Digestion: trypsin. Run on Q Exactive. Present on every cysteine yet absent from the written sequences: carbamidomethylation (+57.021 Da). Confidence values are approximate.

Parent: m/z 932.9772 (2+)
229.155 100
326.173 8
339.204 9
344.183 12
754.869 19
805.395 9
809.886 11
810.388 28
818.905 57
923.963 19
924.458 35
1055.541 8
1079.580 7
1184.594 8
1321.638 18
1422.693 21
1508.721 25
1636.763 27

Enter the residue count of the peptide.
The peptide has 16 residues.

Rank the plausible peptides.
1. ELTVTHEIRNEGEQPI | 0.99

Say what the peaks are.
y(2): 229.155
y(9): 1055.541
y(10): 1184.594
y(11): 1321.638
y(12): 1422.693
b(3): 344.183
b(7): 810.388
b(9): 1079.580
b(13): 1508.721
b(13)++: 754.869
b(14): 1636.763
b(14)++: 818.905
y(3)-H2O: 339.204
b(3)-H2O: 326.173
b(14)-H2O++: 809.886
p-H2O++: 923.963
p-NH3++: 924.458

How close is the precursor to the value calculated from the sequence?
The deviation from the calculated m/z of 932.9736 is +3.9 ppm.

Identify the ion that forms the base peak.
m/z 229.155, ion y(2), the last 2 residues (PI), charge 1+.

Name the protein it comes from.
Aldose 1-epimerase (RAM_43300, A0A9R0P693), residues 134 to 149.

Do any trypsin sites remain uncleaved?
1, namely after R9.